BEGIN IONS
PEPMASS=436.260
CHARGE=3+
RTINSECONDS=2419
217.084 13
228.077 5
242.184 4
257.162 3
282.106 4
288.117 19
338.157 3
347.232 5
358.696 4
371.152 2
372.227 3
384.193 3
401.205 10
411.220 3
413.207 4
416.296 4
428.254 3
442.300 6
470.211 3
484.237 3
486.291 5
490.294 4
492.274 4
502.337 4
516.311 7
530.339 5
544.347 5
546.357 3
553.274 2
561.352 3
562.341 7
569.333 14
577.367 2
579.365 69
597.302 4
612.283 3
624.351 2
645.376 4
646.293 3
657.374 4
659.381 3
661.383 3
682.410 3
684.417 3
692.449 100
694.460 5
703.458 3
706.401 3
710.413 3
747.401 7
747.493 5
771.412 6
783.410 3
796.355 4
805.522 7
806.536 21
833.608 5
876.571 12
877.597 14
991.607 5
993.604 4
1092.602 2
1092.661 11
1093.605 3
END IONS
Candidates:
1. TITDAILYLKR (confidence 50%)
2. TITDALLYLKR (confidence 50%)
Mass alone cannot separate the I and L versions.
Peak annotations (top candidate): {"internal-TD": 217.084, "internal-ITDA": 401.205, "b4-H2O": 413.207, "y3": 416.296, "b5-H2O": 484.237, "y4-H2O": 561.352, "y4-NH3": 562.341, "y4": 579.365, "y5": 692.449, "b7-H2O": 710.413, "y6": 805.522, "y7": 876.571, "y8": 991.607, "y9": 1092.661}

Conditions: In terms of species, the sample is from Flavobacterium johnsoniae. Proteins were proteolysed with trypsin. Note that the instrument was timsTOF Pro.